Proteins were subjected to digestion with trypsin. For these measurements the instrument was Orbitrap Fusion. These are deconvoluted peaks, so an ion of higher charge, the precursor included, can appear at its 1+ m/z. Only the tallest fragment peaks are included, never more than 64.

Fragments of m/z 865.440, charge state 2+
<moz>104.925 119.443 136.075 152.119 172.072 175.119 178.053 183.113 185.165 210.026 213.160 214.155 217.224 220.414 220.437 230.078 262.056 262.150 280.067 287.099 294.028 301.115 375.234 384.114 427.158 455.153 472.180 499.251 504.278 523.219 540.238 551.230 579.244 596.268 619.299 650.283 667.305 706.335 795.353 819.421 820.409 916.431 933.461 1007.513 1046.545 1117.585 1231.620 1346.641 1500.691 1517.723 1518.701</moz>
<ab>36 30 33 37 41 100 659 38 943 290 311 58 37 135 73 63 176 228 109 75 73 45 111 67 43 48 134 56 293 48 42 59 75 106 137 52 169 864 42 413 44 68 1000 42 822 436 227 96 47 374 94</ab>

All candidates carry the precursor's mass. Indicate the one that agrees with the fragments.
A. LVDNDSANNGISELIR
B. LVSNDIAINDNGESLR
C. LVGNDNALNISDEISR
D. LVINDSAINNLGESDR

Result: C, LVGNDNALNISDEISR. Matched b and y fragment ions: 3 for A, 5 for B, 15 for C and 3 for D.

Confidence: 0.99
What each peak is: y1 = 175.119, y2 = 262.150, y3 = 375.234, y4 = 504.278, y5 = 619.299, y6 = 706.335, y7 = 819.421, y8 = 933.461, y9 = 1046.545, y10 = 1117.585, y11 = 1231.620, y12 = 1346.641, y14 = 1517.723, b2 = 213.160, b5 = 499.251, y8-NH3 = 916.431, y14-NH3 = 1500.691, b6-NH3 = 596.268, b7-NH3 = 667.305, b10-NH3 = 1007.513, a2 = 185.165, int. GN = 172.072, int. ND = 230.078, int. GND = 287.099, int. DNA = 301.115